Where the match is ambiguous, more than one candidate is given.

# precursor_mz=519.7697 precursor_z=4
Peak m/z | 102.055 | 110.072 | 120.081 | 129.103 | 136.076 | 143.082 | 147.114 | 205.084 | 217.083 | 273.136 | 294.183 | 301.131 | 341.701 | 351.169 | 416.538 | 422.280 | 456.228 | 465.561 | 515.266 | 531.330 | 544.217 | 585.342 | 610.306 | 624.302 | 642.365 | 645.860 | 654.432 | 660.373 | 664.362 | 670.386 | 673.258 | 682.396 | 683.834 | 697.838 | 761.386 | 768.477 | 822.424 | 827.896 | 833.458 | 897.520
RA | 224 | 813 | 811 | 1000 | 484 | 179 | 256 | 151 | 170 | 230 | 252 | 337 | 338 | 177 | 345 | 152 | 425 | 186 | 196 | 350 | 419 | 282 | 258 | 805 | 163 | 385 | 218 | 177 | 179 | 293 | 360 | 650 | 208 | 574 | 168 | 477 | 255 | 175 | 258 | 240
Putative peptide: HYQDELHRPAFPYKFK (almost certain)
Calculated monoisotopic mass: 2075.0377 Da; Mass error: +5.8 ppm; Intensity explained: 68%; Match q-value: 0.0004; Observed mass: 2075.050 Da; Termini: one end was not made by the enzyme; Order not fixed by the main ion series: H1-Y2, Q3-D4, H7-A10
Peak annotations:
147.114,y1
294.183,y2
422.280,y3
585.342,y4
682.396,y5
341.701,y5 2+
645.860,y10 2+
301.131,b2
544.217,b4
673.258,b5
624.302,b10 2+
416.538,b10 3+
697.838,b11 2+
465.561,b11 3+
827.896,b13 2+
129.103,y1-H2O
273.136,a2
515.266,parent-H2O 4+
102.055,imm. E
110.072,imm. H
120.081,imm. F
136.076,imm. Y

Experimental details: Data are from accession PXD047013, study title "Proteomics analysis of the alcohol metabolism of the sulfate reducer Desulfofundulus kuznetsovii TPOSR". The origin of the sample is Desulfofundulus sp. TPOSR. Sample details: strain: TPOSR (DSM 110707); genome: GCF_011393055.1; material: cells; treatment: methanol (20 mM) as electron donor; time: mid-exponential phase. The proteins underwent trypsin digestion. The measurements used Orbitrap Exploris 480 as the mass spectrometer and HCD for fragmentation.